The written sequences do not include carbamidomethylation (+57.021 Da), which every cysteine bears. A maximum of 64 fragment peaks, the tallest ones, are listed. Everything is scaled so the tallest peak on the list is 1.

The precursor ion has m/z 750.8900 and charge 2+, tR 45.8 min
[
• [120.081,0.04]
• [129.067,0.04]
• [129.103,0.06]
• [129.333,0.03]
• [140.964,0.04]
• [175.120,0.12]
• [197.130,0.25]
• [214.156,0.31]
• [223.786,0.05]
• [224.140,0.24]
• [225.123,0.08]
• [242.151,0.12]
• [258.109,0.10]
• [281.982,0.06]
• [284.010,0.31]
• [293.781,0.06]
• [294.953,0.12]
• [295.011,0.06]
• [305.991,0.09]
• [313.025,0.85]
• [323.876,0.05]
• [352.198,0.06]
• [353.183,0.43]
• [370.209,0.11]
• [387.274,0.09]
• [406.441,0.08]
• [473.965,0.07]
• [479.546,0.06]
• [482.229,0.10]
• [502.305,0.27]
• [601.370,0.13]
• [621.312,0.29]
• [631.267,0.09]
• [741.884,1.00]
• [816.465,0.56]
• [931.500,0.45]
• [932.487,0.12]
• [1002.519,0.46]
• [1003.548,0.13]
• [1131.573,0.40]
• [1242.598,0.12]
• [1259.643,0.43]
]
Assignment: QLQEADSQVDLVR
Posterior probability: 0.99
Also possible: none close
PTMs: none
Error: +5.0 ppm
Explained intensity: 69%
Backbone bonds with an ion: 9 of 12
Source protein: Rho GTPase-activating protein 26 (ARHGAP26, Q9UNA1)
Residues the ladder does not order: Q1-L2, S7-Q8, L11-V12
Fragment assignments:
- 175.120: y1
- 214.156: a2
- 224.140: b2-18
- 225.123: b2-17
- 242.151: b2
- 258.109: int(QE)
- 352.198: b3-18
- 353.183: b3-17
- 370.209: b3
- 387.274: y3
- 482.229: b4-17
- 502.305: y4
- 601.370: y5
- 621.312: y11-18^2+
- 741.884: precursor-18^2+
- 816.465: y7
- 931.500: y8
- 1002.519: y9
- 1131.573: y10
- 1242.598: y11-17
- 1259.643: y11

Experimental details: This sample is of Homo sapiens origin. Acquired with HCD fragmentation.